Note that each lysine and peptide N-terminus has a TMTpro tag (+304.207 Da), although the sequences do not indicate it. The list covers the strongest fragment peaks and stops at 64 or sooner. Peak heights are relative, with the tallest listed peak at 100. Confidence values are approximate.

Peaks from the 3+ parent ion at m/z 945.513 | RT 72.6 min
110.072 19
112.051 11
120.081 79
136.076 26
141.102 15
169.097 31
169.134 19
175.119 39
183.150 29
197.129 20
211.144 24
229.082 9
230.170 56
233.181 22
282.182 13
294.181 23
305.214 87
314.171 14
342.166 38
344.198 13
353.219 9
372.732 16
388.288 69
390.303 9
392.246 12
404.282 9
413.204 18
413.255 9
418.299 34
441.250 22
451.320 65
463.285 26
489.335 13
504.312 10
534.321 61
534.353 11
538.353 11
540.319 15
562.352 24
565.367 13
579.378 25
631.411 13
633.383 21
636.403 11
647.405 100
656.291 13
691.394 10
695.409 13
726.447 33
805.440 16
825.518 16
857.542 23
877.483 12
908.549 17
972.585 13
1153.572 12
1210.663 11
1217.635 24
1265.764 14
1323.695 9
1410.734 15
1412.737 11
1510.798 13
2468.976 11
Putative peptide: SAALPIFSSFVSNWDEATKR (prob. 90%)
Molecular formula: C117[13C]14H202N28[15N]4O37; Theoretical neutral mass: 2833.5260 Da; Share of listed intensity explained: 35%; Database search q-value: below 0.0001; Source protein: Ribosomal L1 domain-containing protein 1 (RSL1D1, O76021); Residues: 258-277; Protein's organism: Homo sapiens; Measured neutral mass: 2833.517 Da; Order taken from the database: P5-I6, F7-V11, N13-D15, E16-K19
Marked peaks: 120.081 -> imm(F) | 175.119 -> y1 | 282.182 -> int ALP | 305.214 -> intact tag | 353.219 -> int AALP | 392.246 -> b1 | 463.285 -> b2 | 534.321 -> b3 | 647.405 -> b4 | 726.447 -> b5-H2O | 857.542 -> b6 | 908.549 -> y5 | 1323.695 -> y8 | 1410.734 -> y9

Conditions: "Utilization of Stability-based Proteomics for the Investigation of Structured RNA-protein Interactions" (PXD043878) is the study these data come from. Source species: Homo sapiens. Sample details: strain: LNCaP; material: nuclear lysate. Enzymatic digestion was performed using trypsin. The spectra come from Orbitrap Exploris 480, and fragmentation was by HCD.